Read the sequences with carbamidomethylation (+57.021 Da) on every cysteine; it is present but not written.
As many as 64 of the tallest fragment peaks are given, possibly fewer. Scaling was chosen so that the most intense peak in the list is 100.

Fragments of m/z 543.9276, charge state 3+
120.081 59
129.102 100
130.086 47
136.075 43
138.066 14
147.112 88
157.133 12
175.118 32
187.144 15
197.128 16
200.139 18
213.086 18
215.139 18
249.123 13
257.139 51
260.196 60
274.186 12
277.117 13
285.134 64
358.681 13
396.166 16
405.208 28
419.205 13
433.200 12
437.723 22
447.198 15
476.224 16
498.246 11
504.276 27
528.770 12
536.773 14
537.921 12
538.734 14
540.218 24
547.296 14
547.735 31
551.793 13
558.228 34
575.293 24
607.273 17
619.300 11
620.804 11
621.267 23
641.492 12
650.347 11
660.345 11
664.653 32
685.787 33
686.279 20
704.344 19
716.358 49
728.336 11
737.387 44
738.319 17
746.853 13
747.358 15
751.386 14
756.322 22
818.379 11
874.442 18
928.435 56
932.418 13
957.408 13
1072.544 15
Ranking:
- HFEGSPTHSNFELK	0.99
Molecular formula: C73H104N20O23 | Precursor error: +1.6 ppm | Matched intensity: 57% | Bonds covered: 10 of 13 | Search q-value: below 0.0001 | Measured neutral mass: 1628.761 Da | Order not fixed by the main ion series: E3-S5, P6-T7
Fragment annotation: 147.112 [y1 +K], 260.196 [y2 +L], 650.347 [y5 +NFE], 737.387 [y6 +S], 874.442 [y7 +H], 437.723 [y7(2+)], 1072.544 [y9 +PT], 536.773 [y9(2+)], 746.853 [y13(2+)], 285.134 [b2 +HF], 558.228 [b5 +EGS], 756.322 [b7 +PT], 447.198 [b8(2+) +H], 547.735 [b10(2+) +SN], 621.267 [b11(2+) +F], 685.787 [b12(2+) +E], 129.102 [y1-H2O], 130.086 [y1-NH3], 396.166 [b3-H2O], 540.218 [b5-H2O], 738.319 [b7-H2O], 538.734 [b10-H2O(2+)], 257.139 [a2], 728.336 [a7], 537.921 [precursor-H2O(3+)], 249.123 [internal FE-CO], 277.117 [internal FE], 120.081 [imm. F], 747.358 [y13(2+)+i]

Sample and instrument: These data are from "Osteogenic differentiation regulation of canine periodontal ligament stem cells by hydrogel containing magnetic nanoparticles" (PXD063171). Sample species: Canis lupus lupus. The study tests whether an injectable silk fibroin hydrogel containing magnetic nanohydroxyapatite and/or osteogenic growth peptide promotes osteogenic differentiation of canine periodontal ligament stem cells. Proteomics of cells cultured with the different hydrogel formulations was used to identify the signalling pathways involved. Recorded for this sample: material: periodontal ligament stem cells. Protein cleavage by trypsin. MS/MS acquired on Q Exactive.